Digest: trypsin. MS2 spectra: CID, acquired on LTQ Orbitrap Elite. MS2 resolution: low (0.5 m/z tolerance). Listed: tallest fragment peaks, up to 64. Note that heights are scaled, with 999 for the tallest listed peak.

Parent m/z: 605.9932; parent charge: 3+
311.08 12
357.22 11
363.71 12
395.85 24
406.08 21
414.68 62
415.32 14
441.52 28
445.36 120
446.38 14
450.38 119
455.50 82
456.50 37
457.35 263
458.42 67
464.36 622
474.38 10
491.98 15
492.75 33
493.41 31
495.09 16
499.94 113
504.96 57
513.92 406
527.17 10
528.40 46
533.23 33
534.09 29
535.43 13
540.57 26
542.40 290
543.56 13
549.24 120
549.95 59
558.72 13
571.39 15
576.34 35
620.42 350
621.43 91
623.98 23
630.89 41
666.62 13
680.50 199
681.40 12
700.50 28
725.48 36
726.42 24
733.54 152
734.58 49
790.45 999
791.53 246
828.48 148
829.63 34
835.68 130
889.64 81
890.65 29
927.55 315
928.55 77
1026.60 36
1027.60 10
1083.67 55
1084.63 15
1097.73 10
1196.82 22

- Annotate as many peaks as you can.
  y4 at 457.35; y5 +Y at 620.42; y6 +L at 733.54; y7 +G at 790.45; y7^2 at 395.85; y8 +V at 889.64; y8^2 at 445.36; b5 at 571.39; b6 +E at 700.50; b7 +Q at 828.48; b8 +V at 927.55; b8^2 at 464.36; b9 +V at 1026.60; b9^2 at 513.92; b10 +G at 1083.67; b10^2 at 542.40; b11 +L at 1196.82; b15^2 at 835.68; b8-H2O^2 at 455.50; b9-H2O^2 at 504.96; y5 isotope at 621.43; y6 isotope at 734.58; y7 isotope at 791.53; b7 isotope at 829.63; y8 isotope at 890.65; b8 isotope at 928.55; b9 isotope at 1027.60; b10 isotope at 1084.63

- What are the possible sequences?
  DADRIEQVVGLYPNVK
Estimated confidence: secure